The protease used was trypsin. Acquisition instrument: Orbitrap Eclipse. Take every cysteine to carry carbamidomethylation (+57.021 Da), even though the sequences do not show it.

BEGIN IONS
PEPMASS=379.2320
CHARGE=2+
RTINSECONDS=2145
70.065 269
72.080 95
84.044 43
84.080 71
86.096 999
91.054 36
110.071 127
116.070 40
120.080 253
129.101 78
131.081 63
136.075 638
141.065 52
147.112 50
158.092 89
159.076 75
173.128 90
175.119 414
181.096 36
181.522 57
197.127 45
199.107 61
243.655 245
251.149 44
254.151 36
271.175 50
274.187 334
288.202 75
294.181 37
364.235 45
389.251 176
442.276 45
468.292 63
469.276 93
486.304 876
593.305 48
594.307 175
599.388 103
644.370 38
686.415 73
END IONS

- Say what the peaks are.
  175.12 y1+ +R, 288.20 y2+ +L, 389.25 y3+ +T, 486.30 y4+ +P, 243.66 y4++, 599.39 y5+ +L, 686.42 y6+ +S, 159.08 b2+ +AS, 158.09 y1-NH3+, 271.18 y2-NH3+, 468.29 y4-H2O+, 469.28 y4-NH3+, 141.07 b2-H2O+, 254.15 b3-H2O+, 131.08 a2+, 181.10 internal PT-H2O, 199.11 internal PT, 70.07 Imm-P, 86.10 Imm-L/I

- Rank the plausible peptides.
  ASLPTLR - secure

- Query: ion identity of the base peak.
  For m/z 86.096, the assignment is Imm-L/I: the immonium ion of leucine or isoleucine.

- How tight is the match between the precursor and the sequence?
  The m/z calculates to 379.2320, so the error is +0.1 ppm.